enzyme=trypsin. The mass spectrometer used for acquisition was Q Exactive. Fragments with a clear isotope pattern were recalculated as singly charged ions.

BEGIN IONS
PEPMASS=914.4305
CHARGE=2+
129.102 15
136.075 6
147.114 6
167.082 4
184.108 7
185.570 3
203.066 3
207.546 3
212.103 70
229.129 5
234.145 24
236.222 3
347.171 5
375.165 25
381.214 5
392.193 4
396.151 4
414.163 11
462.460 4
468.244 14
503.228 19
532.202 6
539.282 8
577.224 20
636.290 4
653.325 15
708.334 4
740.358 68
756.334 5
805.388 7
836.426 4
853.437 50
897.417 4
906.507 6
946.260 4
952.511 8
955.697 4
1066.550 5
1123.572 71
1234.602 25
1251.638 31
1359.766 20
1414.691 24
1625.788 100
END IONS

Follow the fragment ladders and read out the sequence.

Precursor: m/z 914.4305; charge: 2+; neutral mass: 1826.846 Da.

y series, C-terminal residue first, counted from water plus a proton (19.018):
y1 147.114: +128.096 = K
y2 234.145: +87.031 = S
y3 381.214: +147.069 = F
y4 468.244: +87.030 = S
y5 539.282: +71.038 = A
y6 653.325: +114.043 = N
y7 740.358: +87.033 = S
y8 853.437: +113.079 = L/I
y9 952.511: +99.074 = V
y10 1066.550: +114.039 = N
y11 1123.572: +57.022 = G
y12 1251.638: +128.066 = Q
y13 1414.691: +163.053 = Y
y15 1625.788: +211.097 = possibly N + P (order not shown)
Subtracting the last y ion from MH+: 202.07 = possibly A + M, or D + S (order not shown)

We read the b series from the N-terminus, starting from a proton (1.007):
b2 203.066: +202.059 = possibly A + M, or D + S (order not shown)
b4 414.163: +211.097 = possibly N + P (order not shown)
b5 577.224: +163.061 = Y

Putting the steps together: (202.059 Da)(211.097 Da)YQGNVLSNASFSK. This is not a full sequence. Any L could be I.

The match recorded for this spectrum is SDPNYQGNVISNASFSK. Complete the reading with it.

202.059 Da is SD, whose residues add up to 202.059.
211.097 Da is PN, whose residues add up to 211.096.
Its calculated mass is 1826.844 Da, and the precursor gives 1826.846.

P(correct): 0.99
Assigned peaks: [(1625.788, "y15+"), (1123.572, "y11+"), (212.103, "int(PN)"), (740.358, "y7+"), (853.437, "y8+"), (1251.638, "y12+"), (1234.602, "y12-NH3+"), (375.165, "int(PNY)"), (1414.691, "y13+"), (234.145, "y2+"), (577.224, "b5+"), (503.228, "int(PNYQ)"), (653.325, "y6+"), (129.102, "y1-H2O+"), (468.244, "y4+"), (414.163, "b4+"), (539.282, "y5+"), (952.511, "y9+"), (184.108, "int(PN-CO)"), (147.114, "y1+"), (136.075, "imm(Y)"), (1066.550, "y10+"), (381.214, "y3+"), (836.426, "y8-NH3+"), (636.290, "y6-NH3+"), (396.151, "b4-H2O+"), (203.066, "b2+")]